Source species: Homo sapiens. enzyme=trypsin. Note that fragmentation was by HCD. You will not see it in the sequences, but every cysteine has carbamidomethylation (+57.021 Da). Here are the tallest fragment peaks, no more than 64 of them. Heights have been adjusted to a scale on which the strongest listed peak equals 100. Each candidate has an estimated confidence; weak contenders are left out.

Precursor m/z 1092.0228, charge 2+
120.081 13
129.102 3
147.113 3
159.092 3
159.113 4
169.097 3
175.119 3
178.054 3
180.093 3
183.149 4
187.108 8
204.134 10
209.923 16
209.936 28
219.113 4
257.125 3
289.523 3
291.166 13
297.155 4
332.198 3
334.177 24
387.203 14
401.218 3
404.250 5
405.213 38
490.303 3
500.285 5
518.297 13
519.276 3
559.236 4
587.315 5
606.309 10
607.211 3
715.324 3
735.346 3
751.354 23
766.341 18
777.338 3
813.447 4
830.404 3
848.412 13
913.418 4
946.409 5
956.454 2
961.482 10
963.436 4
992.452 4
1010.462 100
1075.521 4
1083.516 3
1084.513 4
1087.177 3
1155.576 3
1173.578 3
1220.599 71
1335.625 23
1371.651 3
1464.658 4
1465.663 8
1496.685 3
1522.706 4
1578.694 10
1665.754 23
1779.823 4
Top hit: SVFALSNEDPLPFCSDLSGK (very strong)
Elemental formula: C96H147N23O33S
Matched intensity: 73%
Order not shown by the fragments: S1-V2, S6-N7, P10-L11
Fragment annotation:
120.08  F immonium
129.10  y1-H2O
147.11  y1
159.11  a2
169.10  b2-H2O
187.11  b2
204.13  y2
219.11  internal-FA
291.17  y3
332.20  internal-FAL
334.18  b3
387.20  b4-H2O
404.25  y4
405.21  b4
490.30  a5
500.29  b5-H2O
518.30  b5
519.28  y5
587.32  b6-H2O
606.31  y6
766.34  y7
830.40  b8-H2O
848.41  b8
913.42  y8
946.41  b9-NH3
963.44  b9
992.45  y9-H2O
1010.46  y9
1083.52  parent-NH3²⁺
1155.58  b11-H2O
1173.58  b11
1220.60  y11
1335.63  y12
1464.66  y13
1665.75  y15